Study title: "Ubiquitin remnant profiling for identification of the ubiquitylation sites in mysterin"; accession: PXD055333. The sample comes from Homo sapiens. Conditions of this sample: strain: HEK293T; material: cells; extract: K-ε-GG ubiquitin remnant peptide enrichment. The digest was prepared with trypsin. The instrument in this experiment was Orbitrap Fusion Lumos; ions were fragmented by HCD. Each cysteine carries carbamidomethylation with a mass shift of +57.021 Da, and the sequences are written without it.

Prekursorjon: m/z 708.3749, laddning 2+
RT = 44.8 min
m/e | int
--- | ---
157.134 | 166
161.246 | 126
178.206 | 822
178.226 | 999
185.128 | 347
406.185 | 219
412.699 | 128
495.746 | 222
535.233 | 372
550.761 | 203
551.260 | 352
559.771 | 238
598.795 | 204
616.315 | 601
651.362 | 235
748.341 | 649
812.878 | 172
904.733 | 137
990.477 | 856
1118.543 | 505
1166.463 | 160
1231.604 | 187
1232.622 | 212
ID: ALLQK(gg)NVECAR
Match probability: 99%
Mass error: +0.1 ppm; Matched intensity: 61%; Bond coverage: 6 of 10; Protein's organism: Homo sapiens; Residues the ladder does not order: A1-L2, N6-V7, C9-R11
Peak assignments: 157.134 (a(2)); 185.128 (b(2)); 406.185 (y(3)); 495.746 (y(7)(2+)); 535.233 (y(4)); 550.761 (y(8)-H2O(2+)); 551.260 (y(8)-NH3(2+)); 559.771 (y(8)(2+)); 616.315 (y(9)(2+)); 748.341 (y(6)); 990.477 (y(7)); 1118.543 (y(8)); 1231.604 (y(9))